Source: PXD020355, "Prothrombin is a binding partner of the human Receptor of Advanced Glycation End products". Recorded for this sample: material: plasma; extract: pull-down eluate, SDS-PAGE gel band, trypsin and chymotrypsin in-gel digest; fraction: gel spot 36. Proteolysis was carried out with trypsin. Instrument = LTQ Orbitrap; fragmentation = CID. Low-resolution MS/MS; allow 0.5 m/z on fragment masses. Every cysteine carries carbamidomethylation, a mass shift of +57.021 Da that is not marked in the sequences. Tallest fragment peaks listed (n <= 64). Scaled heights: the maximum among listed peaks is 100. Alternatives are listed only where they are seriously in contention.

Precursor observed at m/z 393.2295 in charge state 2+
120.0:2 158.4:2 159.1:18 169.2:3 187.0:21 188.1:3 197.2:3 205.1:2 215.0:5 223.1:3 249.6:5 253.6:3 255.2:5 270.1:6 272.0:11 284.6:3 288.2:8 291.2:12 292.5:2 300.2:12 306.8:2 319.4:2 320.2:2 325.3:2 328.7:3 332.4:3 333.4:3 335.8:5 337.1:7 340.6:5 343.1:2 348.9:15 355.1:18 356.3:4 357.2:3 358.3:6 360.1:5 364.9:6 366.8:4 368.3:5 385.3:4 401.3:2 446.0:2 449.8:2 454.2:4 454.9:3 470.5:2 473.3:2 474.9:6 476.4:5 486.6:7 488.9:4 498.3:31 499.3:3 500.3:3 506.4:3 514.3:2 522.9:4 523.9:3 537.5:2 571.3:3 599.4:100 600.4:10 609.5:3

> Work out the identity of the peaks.
300.2: y3, 599.4: y6, 348.9: b7^2+, 159.1: a2, 187.0: y2 or b2, 600.4: y6 isotope

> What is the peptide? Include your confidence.
VSNKGLPA - fairly high

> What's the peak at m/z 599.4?
m/z 599.4: y6, the last 6 residues (NKGLPA), charge 1+.